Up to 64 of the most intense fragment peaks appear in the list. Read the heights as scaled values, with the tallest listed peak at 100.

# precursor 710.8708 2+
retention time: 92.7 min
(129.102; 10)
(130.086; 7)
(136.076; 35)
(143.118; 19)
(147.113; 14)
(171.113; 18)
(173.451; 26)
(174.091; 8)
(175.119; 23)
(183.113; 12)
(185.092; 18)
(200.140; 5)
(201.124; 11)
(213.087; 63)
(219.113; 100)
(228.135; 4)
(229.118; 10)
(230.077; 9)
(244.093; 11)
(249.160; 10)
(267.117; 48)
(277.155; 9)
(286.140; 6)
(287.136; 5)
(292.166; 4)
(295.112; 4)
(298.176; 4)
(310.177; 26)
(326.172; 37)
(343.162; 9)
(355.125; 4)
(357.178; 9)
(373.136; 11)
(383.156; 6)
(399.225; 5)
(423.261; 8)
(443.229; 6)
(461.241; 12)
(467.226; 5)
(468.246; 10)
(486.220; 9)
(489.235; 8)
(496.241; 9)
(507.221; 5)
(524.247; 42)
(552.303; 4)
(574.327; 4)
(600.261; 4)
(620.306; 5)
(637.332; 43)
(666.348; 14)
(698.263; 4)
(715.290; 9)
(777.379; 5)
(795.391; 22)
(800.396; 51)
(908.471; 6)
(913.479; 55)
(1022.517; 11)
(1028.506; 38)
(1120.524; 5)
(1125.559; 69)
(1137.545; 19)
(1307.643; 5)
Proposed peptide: LGIDNLENEIYK (50%) or IGIDNLENEIYK (50%)
Leucine and isoleucine cannot be told apart here.
Neutral mass: 1419.727 Da
Matched peaks for the first candidate:
  147.113 y1
  310.177 y2
  423.261 y3
  552.303 y4
  666.348 y5
  795.391 y6
  908.471 y7
  1022.517 y8
  1137.545 y9
  1307.643 y11
  171.113 b2
  399.225 b4
  129.102 y1-18
  130.086 y1-17
  292.166 y2-18
  777.379 y6-18
  1120.524 y9-17
  496.241 b5-17
  143.118 a2
  286.140 GID internal
  343.162 IDN internal
  355.125 ENE-18 internal
  357.178 NLE internal
  373.136 ENE internal
  486.220 LENE internal
  136.076 Imm-Y
Probable second peptide in the scan: YMPDLYLGYER/2 at m/z 710.34, with y1 175.119, b2 295.112, y3 467.226, y4 524.247, y5 637.332, y6 800.396, y7 913.479, y8 1028.506, y9 1125.559

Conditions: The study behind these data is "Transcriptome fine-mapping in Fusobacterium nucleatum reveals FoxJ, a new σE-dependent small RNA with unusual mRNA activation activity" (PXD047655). Source organism: Fusobacterium nucleatum subsp. nucleatum ATCC 23726. Experimental condition: strain: ATCC 23726; material: cells; genome: NZ_CP028109.1. For digestion, trypsin was used. Fragmentation was carried out by HCD, with Orbitrap Fusion as the instrument.